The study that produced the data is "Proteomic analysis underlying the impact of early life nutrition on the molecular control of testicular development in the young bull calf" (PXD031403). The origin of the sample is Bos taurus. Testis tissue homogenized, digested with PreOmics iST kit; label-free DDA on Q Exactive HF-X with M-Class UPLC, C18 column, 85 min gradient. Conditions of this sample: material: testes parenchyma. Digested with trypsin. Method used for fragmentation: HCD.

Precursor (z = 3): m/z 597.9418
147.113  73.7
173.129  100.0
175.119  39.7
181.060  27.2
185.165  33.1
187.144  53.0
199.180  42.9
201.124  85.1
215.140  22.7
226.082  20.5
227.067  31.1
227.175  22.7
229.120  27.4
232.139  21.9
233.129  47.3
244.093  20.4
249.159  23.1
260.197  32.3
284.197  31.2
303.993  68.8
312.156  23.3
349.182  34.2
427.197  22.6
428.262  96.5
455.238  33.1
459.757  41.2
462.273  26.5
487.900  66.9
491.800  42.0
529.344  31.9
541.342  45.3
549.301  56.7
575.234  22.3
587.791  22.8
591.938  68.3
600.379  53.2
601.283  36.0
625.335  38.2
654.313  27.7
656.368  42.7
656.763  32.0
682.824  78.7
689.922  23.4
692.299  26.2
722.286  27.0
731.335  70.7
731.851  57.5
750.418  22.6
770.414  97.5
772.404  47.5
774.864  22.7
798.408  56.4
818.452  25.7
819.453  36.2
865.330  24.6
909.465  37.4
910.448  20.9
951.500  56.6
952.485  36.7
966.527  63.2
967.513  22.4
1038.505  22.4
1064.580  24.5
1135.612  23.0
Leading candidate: QDSPYYEHFYMALK - almost certain
Modified residues: none
Elemental formula: C84H114N18O24S
Share of listed intensity explained: 29%
Bonds covered: 11 of 13
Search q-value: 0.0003
Taxon: Bos taurus
Neutral mass: 1790.804 Da
Peak labels: 147.113 = y1 | 226.082 = b2-H2O | 227.067 = b2-NH3 | 244.093 = b2 | 260.197 = y2 | 455.238 = y7^2 | 462.273 = y4 | 487.900 = y11^3 | 575.234 = b9-H2O^2 | 591.938 = precursor-H2O^3 | 601.283 = y9^2 | 625.335 = y5 | 656.763 = b10-H2O^2 | 682.824 = y10^2 | 722.286 = b11-H2O^2 | 772.404 = y6 | 774.864 = y12^2 | 865.330 = b7-H2O | 909.465 = y7 | 1038.505 = y8